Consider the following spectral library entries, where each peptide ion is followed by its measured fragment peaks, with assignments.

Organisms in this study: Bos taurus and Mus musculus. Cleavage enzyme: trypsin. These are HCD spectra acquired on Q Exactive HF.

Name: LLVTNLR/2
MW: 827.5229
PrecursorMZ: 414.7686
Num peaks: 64
66.927 1
70.066 5
72.081 11 immonium V
74.061 1 immonium T
82.575 1
82.581 1
84.081 3
86.097 100 immonium L/I
87.056 1 immonium N
102.056 1
110.072 2
120.081 14
129.102 6
130.086 3
133.043 2
136.076 3
143.118 1
147.113 4
156.077 4
157.134 2
158.092 2 y1-NH3+
173.129 2 int VT-CO
175.119 12 y1+
177.102 5
183.113 2 int VT-H2O
185.128 2
185.165 5 int LV-CO
191.118 1
199.181 63 a2+
200.141 1 int NL-CO
201.123 5 int VT
204.135 2
207.114 1
213.160 1 int LV
213.989 4
215.140 3
216.098 3 int TN
226.119 2
227.175 21 b2+
228.134 2 int NL
246.126 1
246.182 2
253.129 2
262.142 2
271.177 4 y2-NH3+
288.203 3 y2+
297.156 2 int VTN-H2O
315.168 2 int VTN
319.162 3
343.224 2
344.978 2
350.183 5
358.161 1
385.223 2 y3-NH3+
402.246 4 y3+
418.230 1
486.268 2 y4-NH3+
503.293 21 y4+
584.352 1 y5-H2O+
585.340 2 y5-NH3+
602.362 31 y5+
602.475 1
715.449 3 y6+
733.753 1
Estimated probability: 99%

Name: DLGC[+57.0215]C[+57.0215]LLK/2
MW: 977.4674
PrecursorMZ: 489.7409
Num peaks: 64
70.066 3
72.081 4
84.045 2
84.081 4 immonium K-NH3
86.097 28 immonium L/I
88.040 5 a1+
101.071 2
104.053 1
120.081 8
129.066 2
129.102 9 y1-H2O+
130.086 8 y1-NH3+
133.043 4 immonium C(cam)
136.076 5
138.092 2
141.103 4
143.118 2
147.113 13 y1+
155.107 3
156.103 5
175.120 3
181.098 2
183.113 8
184.096 2
187.145 5
196.145 4
197.129 4
201.101 2
201.106 1
201.123 100 a2+
214.155 3
214.252 6
218.059 2 int GC[+57.0215]
224.140 2
229.118 7 b2+
233.096 2
235.085 2
242.186 2 y2-H2O+
246.127 2 int C[+57.0215]L-CO
260.197 7 y2+
262.141 4
274.124 4 int C[+57.0215]L
287.081 9
333.194 2
373.281 3 y3+
378.090 15 int GC[+57.0215]C[+57.0215]
400.166 8
418.234 1
434.155 3 int C[+57.0215]C[+57.0215]L
446.151 2
463.180 4
475.247 3
476.256 3
478.276 2
533.313 4 y4+
561.320 2
576.268 2
588.339 2
589.340 2
599.342 1
604.255 2
693.341 4 y5+
736.409 2
750.363 20 y6+
Estimated probability: 99%

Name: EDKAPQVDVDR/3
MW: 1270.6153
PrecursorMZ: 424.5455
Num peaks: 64
88.040 5 immonium D
101.071 15 immonium Q
102.055 10 a1+
110.072 9
112.087 5 immonium R-NH3
115.087 9
120.081 10
129.103 28
130.086 3
136.076 18
147.113 7
155.118 5
158.056 4
158.092 8 y1-NH3+
169.097 5 int AP
173.128 6
175.119 70 y1+
181.060 5
182.128 3
183.112 11
187.108 19 int VD-CO
197.130 4
199.071 5
201.123 6
211.009 6
213.005 7
214.914 8
215.103 9 int VD
226.118 20 int PQ
227.065 4 b2-H2O+
248.134 4
262.128 5 b5-H2O++
273.119 17 y2-NH3+
280.165 3
290.146 30 y2+
337.149 8
353.183 4
355.160 10 b3-H2O+
389.214 67 y3+
398.205 8
408.187 39
426.198 100 b4-H2O+
444.209 10 b4+
466.192 5
480.242 4
487.211 7 y4-NH3+
495.252 6
504.241 93 y4+
518.254 5
523.251 13 b5-H2O+
540.278 23
541.269 5
563.250 4
603.308 47 y5+
616.269 4
623.311 5
634.283 6
647.299 6
651.309 16 b6-H2O+
669.315 5 b6+
714.342 15 y6-NH3+
731.368 4 y6+
734.336 11
828.414 5 y7+
Estimated probability: 99%

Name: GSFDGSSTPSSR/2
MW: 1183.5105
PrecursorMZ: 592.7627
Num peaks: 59
84.045 3
86.483 3
99.056 2
101.071 2
104.054 5
112.076 7
117.067 6 a2+
120.081 100 immonium F
120.091 3
129.103 3
136.076 6
140.071 5
145.061 11 b2+
147.113 3
160.080 8
173.055 4 int DG
175.119 7 y1+
191.121 3
196.738 2
205.100 3
207.113 9 int SF-CO
214.155 8
214.180 5
215.085 3
217.098 3 int SF-H2O
235.108 10 int SF
239.095 3
242.079 3 int DGS-H2O
246.124 3
260.088 4 int DGS
263.102 26 int FD
264.134 3 a3+
274.119 14 b3-H2O+
285.011 5
299.098 2
301.788 3
320.126 5 int FDG
332.123 3 int SFD-H2O
350.135 4 int SFD
355.071 13
361.151 4
389.145 5 b4-H2O+
407.155 8 b4+
429.211 12 y4-NH3+
446.236 42 y4+
503.255 3
547.283 13 y5+
598.298 3
634.314 34 y6+
721.350 20 y7+
734.333 3
745.304 3
760.354 7 y8-H2O+
763.309 3
778.370 70 y8+
822.370 3
875.396 5
893.396 36 y9+
995.424 2
Estimated probability: 99%

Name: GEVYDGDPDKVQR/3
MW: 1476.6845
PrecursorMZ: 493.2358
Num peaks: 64
102.055 15 immonium E
104.053 10
110.072 16
119.050 7
120.081 11
124.040 8
129.102 29
130.086 12
133.043 9
136.076 100 immonium Y
141.066 33
147.113 19
159.077 55 a2+
159.113 7
173.056 8 int DG
175.119 29 y1+
183.113 20
187.072 56 b2+
187.090 7
198.058 15
201.123 25
203.085 9
207.113 9
211.108 7
213.086 8 int DP
213.975 21
223.108 15
233.091 12
235.144 29
246.181 8
251.102 17 int YD-CO
267.109 8
272.172 14
279.098 18 int YD
286.141 8 b3+
303.176 10 y2+
336.119 7 int YDG
341.182 7 int PDK
343.211 27
369.698 9
371.714 69 y6++
375.236 10
402.247 11 y3+
451.145 12 int YDGD
457.736 22 y8++
509.210 21
513.313 23 y4-NH3+
515.249 22 y9++
530.339 32 y4+
580.303 10
596.781 26 y10++
603.262 8
621.284 13
628.344 18 y5-NH3+
645.370 18 y5+
705.353 11
706.355 22
734.368 10
739.365 9
740.349 8
742.421 87 y6+
756.401 17
914.470 15 y8+
1029.497 19 y9+
Estimated probability: 99%